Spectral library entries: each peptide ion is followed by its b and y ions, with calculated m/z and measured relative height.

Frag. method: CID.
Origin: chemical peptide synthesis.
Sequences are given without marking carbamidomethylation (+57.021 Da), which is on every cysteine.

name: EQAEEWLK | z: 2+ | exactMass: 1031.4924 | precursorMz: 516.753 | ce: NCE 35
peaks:
147.113 [4] [y1];
258.108 [3] [b2];
260.197 [14] [y2];
388.203 [4] [y6^2];
446.276 [44] [y3];
452.232 [1] [y7^2];
575.319 [100] [y4];
704.361 [35] [y5];
775.398 [47] [y6];
886.394 [2] [b7]

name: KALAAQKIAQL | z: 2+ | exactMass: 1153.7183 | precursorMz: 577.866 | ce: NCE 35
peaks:
200.139 [8] [b2];
228.152 [2] [b5^2];
260.160 [8] [y2];
292.182 [1] [b6^2];
313.223 [7] [b3];
331.198 [6] [y3];
356.229 [23] [b7^2];
384.261 [21] [b4];
412.771 [5] [b8^2];
421.758 [1] [y8^2];
444.282 [21] [y4];
448.290 [6] [b9^2];
455.298 [22] [b5];
478.300 [100] [y9^2];
512.319 [75] [b10^2];
513.819 [17] [y10^2];
572.377 [18] [y5];
583.356 [12] [b6];
700.435 [89] [y6];
711.451 [16] [b7];
771.472 [24] [y7];
824.535 [25] [b8];
842.509 [23] [y8];
895.572 [29] [b9];
955.594 [25] [y9];
1023.631 [2] [b10];
1026.631 [17] [y10]

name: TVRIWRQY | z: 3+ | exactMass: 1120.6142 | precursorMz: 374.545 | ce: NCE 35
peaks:
182.081 [5] [y1];
201.123 [6] [b2];
310.140 [2] [y2];
326.664 [2] [y4^2];
328.698 [3] [b5^2];
357.224 [5] [b3];
406.748 [2] [b6^2];
461.256 [100] [y6^2];
466.241 [6] [y3];
470.309 [12] [b4];
510.791 [35] [y7^2];
652.320 [2] [y4]

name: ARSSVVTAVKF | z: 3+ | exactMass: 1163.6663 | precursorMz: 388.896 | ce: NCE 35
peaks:
166.086 [32] [y1];
228.146 [7] [b2];
232.647 [7] [y4^2];
283.171 [75] [y5^2];
294.181 [4] [y2];
300.677 [71] [b6^2];
315.178 [4] [b3];
332.705 [25] [y6^2];
351.201 [39] [b7^2];
393.250 [18] [y3];
436.253 [11] [b9^2];
464.287 [36] [y4];
500.301 [75] [b10^2];
501.278 [71] [b5];
565.334 [100] [y5];
600.346 [46] [b6];
664.403 [4] [y6];
871.500 [7] [b9]

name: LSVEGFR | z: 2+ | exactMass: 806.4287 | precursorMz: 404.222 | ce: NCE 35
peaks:
175.119 [2] [y1];
201.123 [37] [b2];
300.192 [4] [b3];
304.164 [27] [y5^2];
322.187 [3] [y2];
379.209 [32] [y3];
429.234 [14] [b4];
508.251 [49] [y4];
607.320 [100] [y5];
694.352 [24] [y6]

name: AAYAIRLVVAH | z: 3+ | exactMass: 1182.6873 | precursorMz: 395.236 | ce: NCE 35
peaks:
143.081 [9] [b2];
156.077 [1] [y1];
306.145 [3] [b3];
323.687 [5] [b6^2];
326.182 [3] [y3];
347.722 [30] [y6^2];
377.182 [18] [b4];
380.229 [6] [b7^2];
404.264 [8] [y7^2];
425.251 [2] [y4];
429.763 [2] [b8^2];
439.782 [29] [y8^2];
479.298 [2] [b9^2];
490.266 [2] [b5];
514.816 [2] [b10^2];
521.314 [100] [y9^2];
538.335 [2] [y5];
556.832 [6] [y10^2]

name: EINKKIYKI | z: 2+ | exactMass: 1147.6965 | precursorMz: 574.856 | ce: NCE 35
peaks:
243.134 [4] [b2];
260.197 [7] [y2];
357.177 [2] [b3];
396.771 [1] [y6^2];
423.260 [9] [y3];
445.261 [6] [b7^2];
453.792 [16] [y7^2];
485.272 [7] [b4];
509.308 [100] [b8^2];
510.334 [15] [y8^2];
536.344 [7] [y4];
613.367 [2] [b5];
664.439 [7] [y5];
726.451 [6] [b6];
792.534 [3] [y6];
889.514 [8] [b7];
906.577 [10] [y7];
1017.609 [1] [b8]